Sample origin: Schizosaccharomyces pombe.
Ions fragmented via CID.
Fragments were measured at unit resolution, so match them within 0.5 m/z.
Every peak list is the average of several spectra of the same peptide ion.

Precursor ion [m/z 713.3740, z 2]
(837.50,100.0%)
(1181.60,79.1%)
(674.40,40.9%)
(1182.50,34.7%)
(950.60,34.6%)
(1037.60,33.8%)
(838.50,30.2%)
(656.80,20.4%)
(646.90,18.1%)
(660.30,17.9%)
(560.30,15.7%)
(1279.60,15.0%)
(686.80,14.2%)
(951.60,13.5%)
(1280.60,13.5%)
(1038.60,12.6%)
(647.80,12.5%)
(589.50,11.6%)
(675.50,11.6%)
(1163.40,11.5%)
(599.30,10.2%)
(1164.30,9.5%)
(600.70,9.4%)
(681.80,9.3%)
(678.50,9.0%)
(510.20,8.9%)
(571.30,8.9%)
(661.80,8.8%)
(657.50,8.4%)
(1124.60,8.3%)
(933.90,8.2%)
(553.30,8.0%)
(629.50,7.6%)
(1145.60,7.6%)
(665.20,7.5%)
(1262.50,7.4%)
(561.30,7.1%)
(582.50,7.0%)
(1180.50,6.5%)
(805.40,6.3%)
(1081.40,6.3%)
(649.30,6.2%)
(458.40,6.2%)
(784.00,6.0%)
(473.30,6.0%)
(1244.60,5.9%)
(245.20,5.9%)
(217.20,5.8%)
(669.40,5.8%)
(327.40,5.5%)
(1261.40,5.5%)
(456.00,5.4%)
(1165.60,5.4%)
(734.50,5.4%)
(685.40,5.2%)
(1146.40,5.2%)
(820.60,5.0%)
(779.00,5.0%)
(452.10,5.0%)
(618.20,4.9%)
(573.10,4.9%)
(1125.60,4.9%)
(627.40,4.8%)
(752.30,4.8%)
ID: IMGSSLYNSQVVK
Conf.: near certain
Modifications: none
Calculated monoisotopic mass: 1424.7334 Da
Protein match: Probable T-complex protein 1 subunit theta (cct8, P78921)
Stretches of unproven order: none
Annotated peaks: 217.20 a2; 245.20 b2; 473.30 y4; 560.30 y5; 571.30 b6-H2O; 656.80 y12^2; 674.40 y6; 675.50 y6+i; 734.50 b7-H2O; 752.30 b7; 837.50 y7; 838.50 y7+i; 950.60 y8; 951.60 y8+i; 1037.60 y9; 1038.60 y9+i; 1081.40 b10; 1124.60 y10; 1125.60 y10+i; 1180.50 b11; 1181.60 y11; 1182.50 y11+i; 1279.60 b12; 1280.60 b12+i